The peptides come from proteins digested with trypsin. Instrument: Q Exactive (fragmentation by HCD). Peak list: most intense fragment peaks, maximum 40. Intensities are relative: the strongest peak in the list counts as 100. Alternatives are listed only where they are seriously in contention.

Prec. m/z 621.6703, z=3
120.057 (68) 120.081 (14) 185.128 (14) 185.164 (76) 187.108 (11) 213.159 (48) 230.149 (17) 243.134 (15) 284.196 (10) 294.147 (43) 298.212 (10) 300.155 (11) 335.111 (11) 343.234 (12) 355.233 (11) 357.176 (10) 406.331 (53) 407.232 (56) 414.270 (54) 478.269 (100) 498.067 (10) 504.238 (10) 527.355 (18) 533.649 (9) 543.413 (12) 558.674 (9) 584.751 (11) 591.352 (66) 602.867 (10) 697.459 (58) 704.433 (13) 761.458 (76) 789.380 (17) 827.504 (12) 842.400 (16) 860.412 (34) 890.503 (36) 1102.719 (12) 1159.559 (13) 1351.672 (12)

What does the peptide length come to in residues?
It has 18 residues.

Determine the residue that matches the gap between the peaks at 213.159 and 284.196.
The gap comes to 71.037. The residue that fits is alanine (A), residue mass 71.037.

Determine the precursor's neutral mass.
With 1.00728 as the proton mass, (m/z − 1.00728) × 3 = 1861.989 Da.

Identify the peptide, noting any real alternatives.
* VLAGDFEGALEGLLALM[Oxidation]K | 99%

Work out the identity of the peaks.
immonium F (120.081) | internal-LA (185.128) | a(2)+ (185.164) | b(2)+ (213.159) | y(2)-CH4SO+ (230.149) | internal-LE (243.134) | b(3)+ (284.196) | y(2)+ (294.147) | internal-LLA (298.212) | internal-LEG (300.155) | y(3)-CH4SO+ (343.234) | internal-GLLA (355.233) | internal-LAGD (357.176) | y(3)+ (407.232) | y(4)-CH4SO+ (414.270) | y(4)+ (478.269) | y(5)-CH4SO+ (527.355) | y(5)+ (591.352) | y(7)-CH4SO+ (697.459) | y(6)+ (704.433) | y(7)+ (761.458) | b(8)+ (789.380) | b(9)-H2O+ (842.400) | b(9)+ (860.412) | y(8)+ (890.503) | b(12)+ (1159.559)

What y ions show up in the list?
y2, y3, y4, y5, y6, y7 and y8.

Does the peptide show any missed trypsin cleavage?
Zero.

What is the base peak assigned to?
At m/z 478.269 the ion is y(4)+, which denotes the last 4 residues (ALMK), charge 1+.